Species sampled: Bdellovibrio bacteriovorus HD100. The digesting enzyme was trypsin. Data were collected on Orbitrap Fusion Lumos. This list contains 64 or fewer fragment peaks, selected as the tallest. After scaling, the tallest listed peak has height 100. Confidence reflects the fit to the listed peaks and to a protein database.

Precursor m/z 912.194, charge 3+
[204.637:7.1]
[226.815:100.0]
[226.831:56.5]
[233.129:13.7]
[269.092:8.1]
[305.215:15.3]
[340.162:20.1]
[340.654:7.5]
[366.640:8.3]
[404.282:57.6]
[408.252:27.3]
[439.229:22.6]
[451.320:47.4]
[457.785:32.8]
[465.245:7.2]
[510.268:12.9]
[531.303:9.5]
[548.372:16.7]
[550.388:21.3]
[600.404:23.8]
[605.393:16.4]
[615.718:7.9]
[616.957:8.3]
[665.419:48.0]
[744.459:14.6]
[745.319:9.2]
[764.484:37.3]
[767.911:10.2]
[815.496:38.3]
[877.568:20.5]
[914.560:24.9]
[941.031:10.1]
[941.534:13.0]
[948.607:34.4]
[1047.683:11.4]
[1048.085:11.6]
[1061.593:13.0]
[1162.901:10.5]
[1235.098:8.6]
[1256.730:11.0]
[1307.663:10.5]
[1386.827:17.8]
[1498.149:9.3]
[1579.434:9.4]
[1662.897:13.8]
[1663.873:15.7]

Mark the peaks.
b1 (404.282), y3 (665.419), y1 (451.320), b6 (815.496), y4 (764.484), y6 (948.607), b7 (914.560), b3 (600.404), internal-PQNV (439.229), y2 (550.388), y5 (877.568), internal-PQN (340.162), y10 (1386.827), whole tag (305.215), b5 (744.459), b8 (1061.593), internal-PQNVA (510.268), y7 (1047.683)

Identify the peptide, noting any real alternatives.
[TMTpro]-VPVSGAVM[Oxidation]VSTPQNVALVDVK[TMTpro] 0.99

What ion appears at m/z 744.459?
The identity of the m/z 744.459 peak is b5: the first 5 residues (VPVSG), charge 1+.

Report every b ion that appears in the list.
b1, b3, b5, b6, b7 and b8.